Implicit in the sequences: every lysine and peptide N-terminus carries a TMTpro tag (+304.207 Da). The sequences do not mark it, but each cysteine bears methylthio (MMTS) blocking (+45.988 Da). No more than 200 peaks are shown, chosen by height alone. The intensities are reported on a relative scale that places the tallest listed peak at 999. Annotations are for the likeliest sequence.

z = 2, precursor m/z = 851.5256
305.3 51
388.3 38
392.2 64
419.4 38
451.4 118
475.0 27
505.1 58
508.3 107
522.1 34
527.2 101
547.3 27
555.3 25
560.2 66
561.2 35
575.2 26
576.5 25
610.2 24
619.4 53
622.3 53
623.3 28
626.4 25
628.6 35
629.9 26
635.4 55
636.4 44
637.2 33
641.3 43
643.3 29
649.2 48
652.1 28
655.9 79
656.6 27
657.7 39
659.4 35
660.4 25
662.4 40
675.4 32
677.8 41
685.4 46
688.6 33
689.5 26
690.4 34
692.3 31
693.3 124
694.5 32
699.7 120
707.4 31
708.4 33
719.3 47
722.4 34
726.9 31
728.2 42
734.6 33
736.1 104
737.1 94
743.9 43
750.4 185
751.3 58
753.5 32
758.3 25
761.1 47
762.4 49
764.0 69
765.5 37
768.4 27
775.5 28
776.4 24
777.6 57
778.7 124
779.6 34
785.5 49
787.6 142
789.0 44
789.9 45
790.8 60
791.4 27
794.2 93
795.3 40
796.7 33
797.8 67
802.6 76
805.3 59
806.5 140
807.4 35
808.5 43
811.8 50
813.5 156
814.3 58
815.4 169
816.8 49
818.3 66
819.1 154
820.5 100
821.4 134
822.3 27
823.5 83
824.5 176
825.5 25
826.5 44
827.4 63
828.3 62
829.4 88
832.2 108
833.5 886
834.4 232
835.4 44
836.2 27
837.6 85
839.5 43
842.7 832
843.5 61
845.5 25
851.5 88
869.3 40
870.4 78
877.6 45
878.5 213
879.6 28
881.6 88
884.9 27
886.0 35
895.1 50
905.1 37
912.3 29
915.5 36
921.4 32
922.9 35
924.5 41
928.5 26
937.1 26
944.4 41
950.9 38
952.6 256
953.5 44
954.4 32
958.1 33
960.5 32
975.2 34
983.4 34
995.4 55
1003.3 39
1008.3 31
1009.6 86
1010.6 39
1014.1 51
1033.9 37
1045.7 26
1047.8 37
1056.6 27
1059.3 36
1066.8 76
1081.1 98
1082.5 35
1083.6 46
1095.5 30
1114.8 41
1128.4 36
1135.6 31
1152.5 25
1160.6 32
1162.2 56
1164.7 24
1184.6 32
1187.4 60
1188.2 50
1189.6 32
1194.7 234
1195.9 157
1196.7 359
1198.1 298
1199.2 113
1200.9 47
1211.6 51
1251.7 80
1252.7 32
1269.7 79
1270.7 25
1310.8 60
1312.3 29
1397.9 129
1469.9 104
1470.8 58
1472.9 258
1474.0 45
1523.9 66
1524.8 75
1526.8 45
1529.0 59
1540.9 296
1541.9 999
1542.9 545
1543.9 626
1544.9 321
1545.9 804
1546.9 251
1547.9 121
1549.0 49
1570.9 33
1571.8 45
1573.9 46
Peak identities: y1 (451.4), y2 (508.3), y4 (693.3), y5 (750.4), y6 (821.4), y7 (878.5), y8 (1310.8), b1 (392.2), b2 (824.5), b3 (881.6), b4 (952.6), b5 (1009.6), b7 (1194.7), b8 (1251.7), b2-H2O (806.5), precursor-H2O^2 (842.7), y4 13C (694.5), y5 13C (751.3), b2-H2O 13C (807.4), y6 13C (822.3), b2 13C (825.5), y7 13C (879.6), b4 13C (953.5), b5 13C (1010.6), b8 13C (1252.7)
Peptide: SKGAGGQGK
Estimated probability: 99%
Elemental formula: C55[13C]21H131N15[15N]6O21; Calculated monoisotopic mass: 1701.0355 Da; Backbone bonds with an ion: 7 of 8; Protein: Filamin-A (FLNA, P21333); Location: 995-1003; Protein's organism: Homo sapiens; Measured neutral mass: 1701.037 Da; Order not fixed by the main ion series: G6-Q7

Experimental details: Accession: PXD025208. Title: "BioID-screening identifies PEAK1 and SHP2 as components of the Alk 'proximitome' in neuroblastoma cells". Biological source: Homo sapiens. Experimental condition: strain: neuroblastoma cell line expressing inducible ALK-BirA*; material: cells; extract: streptavidin pull-down of biotinylated proteins. Proteolysis was carried out with trypsin. Measured on Orbitrap Fusion Lumos (CID). Low-resolution MS/MS; allow 0.5 m/z on fragment masses.